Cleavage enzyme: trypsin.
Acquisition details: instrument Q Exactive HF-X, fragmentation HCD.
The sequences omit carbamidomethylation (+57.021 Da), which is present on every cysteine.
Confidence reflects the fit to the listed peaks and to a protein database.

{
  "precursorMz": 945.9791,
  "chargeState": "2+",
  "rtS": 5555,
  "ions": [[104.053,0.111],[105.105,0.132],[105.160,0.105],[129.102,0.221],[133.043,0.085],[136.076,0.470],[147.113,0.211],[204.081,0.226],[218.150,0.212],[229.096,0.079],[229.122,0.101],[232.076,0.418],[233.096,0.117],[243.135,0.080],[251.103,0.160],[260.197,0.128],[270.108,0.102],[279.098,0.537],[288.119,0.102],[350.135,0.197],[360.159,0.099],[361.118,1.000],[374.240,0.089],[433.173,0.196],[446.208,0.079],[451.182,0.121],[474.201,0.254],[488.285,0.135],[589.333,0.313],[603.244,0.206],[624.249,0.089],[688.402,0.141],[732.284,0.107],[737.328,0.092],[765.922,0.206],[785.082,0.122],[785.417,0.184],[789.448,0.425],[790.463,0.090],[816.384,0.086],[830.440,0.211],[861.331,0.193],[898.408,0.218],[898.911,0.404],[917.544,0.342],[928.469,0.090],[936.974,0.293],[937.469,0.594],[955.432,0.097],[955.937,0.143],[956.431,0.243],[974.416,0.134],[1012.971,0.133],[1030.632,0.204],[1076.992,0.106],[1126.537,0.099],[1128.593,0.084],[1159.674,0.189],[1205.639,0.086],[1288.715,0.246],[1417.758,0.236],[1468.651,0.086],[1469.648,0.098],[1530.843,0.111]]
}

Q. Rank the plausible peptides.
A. CAELEEELKTVTNNLK
Certainty: near certain, 99%

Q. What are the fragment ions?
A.
ion	m/z
y(1)-H2O	129.102
a(1)	133.043
y(1)	147.113
a(2)	204.081
b(2)	232.076
internal EL	243.135
y(2)	260.197
b(3)	361.118
y(3)	374.240
a(4)	446.208
b(4)	474.201
y(4)	488.285
y(5)	589.333
b(5)	603.244
y(6)	688.402
b(6)	732.284
y(13)++	765.922
y(7)	789.448
b(14)++	816.384
y(14)++	830.440
b(7)	861.331
y(8)	917.544
parent-H2O++	936.974
parent-NH3++	937.469
b(8)	974.416
y(9)	1030.632
y(10)	1159.674
y(11)	1288.715
y(12)	1417.758
y(13)	1530.843

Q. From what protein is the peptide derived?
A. Tropomyosin alpha-1 chain (Tpm1, P58771), residues 190 to 205.